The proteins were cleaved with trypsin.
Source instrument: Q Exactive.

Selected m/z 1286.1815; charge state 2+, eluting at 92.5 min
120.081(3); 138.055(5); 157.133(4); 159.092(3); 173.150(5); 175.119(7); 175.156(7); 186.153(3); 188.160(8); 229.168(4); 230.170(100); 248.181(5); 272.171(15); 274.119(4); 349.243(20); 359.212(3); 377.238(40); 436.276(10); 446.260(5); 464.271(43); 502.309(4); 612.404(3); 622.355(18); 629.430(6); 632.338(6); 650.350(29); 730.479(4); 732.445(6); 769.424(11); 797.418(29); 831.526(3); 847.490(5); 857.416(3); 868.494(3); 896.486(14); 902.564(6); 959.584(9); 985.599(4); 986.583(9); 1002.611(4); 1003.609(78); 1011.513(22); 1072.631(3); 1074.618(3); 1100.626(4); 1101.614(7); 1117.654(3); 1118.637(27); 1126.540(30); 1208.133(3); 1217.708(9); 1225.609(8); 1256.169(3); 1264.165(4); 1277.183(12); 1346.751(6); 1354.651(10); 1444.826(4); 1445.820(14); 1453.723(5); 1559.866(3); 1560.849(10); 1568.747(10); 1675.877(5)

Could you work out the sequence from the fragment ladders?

With m/z 1286.1815 and charge 2+, the precursor has a neutral mass of 2570.348 Da.

y ladder, starting at 19.018 for water plus a proton, read from the C-terminus:
y1 175.119: +156.101 = R
y2 272.171: +97.052 = P
y3 629.430: +357.259 = K(+229.16)
y4 730.479: +101.049 = T
y5 831.526: +101.047 = T
y6 902.564: +71.038 = A
y7 1003.609: +101.045 = T
y8 1118.637: +115.028 = a gap consistent with D
y9 1217.708: +99.071 = V
y10 1346.751: +129.043 = E
y11 1445.820: +99.069 = V
y12 1560.849: +115.029 = D
y13 1675.877: +115.028 = D
What remains between the final y ion and the whole peptide (MH+)? 895.48 = a stretch that the mass alone does not identify

The b ions, taken from the N-terminus, build up from a proton (1.007):
b1 377.238: +376.231 = F with the terminal +229.16
b2 464.271: +87.033 = S
b3 650.350: +186.079 = W
b4 797.418: +147.068 = F
b5 896.486: +99.068 = V
b6 1011.513: +115.027 = D
b7 1126.540: +115.027 = D
b8 1225.609: +99.069 = V
b9 1354.651: +129.042 = E
b10 1453.723: +99.072 = V
b11 1568.747: +115.024 = a gap consistent with D

Partial sequence: [TMT6plex]-FSWFVDDVEV{115.024}TATTK[TMT6plex]PR.

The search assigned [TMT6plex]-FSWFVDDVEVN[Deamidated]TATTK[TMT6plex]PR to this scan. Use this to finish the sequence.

- N[Deamidated]: calculated 115.027, observed 115.024
Its calculated mass is 2570.342 Da, and the precursor gives 2570.348.

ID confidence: high
Assigned peaks:
y1 175.119
y2 272.171
y3 629.430
y4 730.479
y5 831.526
y6 902.564
y7 1003.609
y8 1118.637
y9 1217.708
y10 1346.751
y11 1445.820
y12 1560.849
y13 1675.877
b1 377.238
b2 464.271
b3 650.350
b4 797.418
b5 896.486
b6 1011.513
b7 1126.540
b8 1225.609
b9 1354.651
b10 1453.723
b11 1568.747
y3-NH3 612.404
y7-H2O 985.599
y7-NH3 986.583
y8-H2O 1100.626
y8-NH3 1101.614
b2-H2O 446.260
b3-H2O 632.338
a1 349.243
a2 436.276
a3 622.355
a4 769.424
a5 868.494
prec-H2O^2 1277.183
SW internal 274.119
Imm-F 120.081
Imm-W 159.092
intact tag 230.170